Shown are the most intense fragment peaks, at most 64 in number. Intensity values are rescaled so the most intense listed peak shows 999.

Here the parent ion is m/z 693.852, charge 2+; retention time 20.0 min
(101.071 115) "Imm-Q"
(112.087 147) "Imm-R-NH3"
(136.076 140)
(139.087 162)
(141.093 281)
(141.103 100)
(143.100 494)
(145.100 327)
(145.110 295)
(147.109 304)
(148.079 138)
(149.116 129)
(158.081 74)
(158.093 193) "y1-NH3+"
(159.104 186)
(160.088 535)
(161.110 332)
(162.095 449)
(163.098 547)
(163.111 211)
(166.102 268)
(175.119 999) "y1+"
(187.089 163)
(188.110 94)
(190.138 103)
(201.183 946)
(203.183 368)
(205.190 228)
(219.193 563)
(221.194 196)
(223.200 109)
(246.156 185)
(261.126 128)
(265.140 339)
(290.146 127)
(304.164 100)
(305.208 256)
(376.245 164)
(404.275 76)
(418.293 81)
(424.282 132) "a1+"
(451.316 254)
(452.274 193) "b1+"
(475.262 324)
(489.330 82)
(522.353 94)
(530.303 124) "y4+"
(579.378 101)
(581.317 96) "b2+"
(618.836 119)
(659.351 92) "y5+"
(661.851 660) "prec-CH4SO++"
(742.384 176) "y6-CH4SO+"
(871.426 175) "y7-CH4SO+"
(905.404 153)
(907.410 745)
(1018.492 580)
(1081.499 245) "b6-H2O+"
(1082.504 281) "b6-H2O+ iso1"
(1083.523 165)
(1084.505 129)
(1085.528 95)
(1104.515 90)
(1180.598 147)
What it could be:
#1 (+304.21)-FEM(+15.99)EQNLR, probability 90%
PTMs: an iTRAQ 8-plex tag on the N-terminus and oxidation on M3 | Formula: C52[13C]7H95N16[15N]O19S | Backbone bonds with an ion: 5 of 7 | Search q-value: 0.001 | From protein: Keratin, type I cytoskeletal 9 (KRT9, P35527) | Residues: 243-250 | Protein's organism: Homo sapiens | Neutral mass: 1385.689 Da | Order not fixed by the main ion series: Q5-L7

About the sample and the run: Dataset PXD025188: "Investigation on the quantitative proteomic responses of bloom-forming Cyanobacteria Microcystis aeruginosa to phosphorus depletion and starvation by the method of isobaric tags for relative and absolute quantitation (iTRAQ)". The sample material stems from Microcystis aeruginosa. The sample was digested using trypsin. Instrument and fragmentation method: Q Exactive HF, HCD.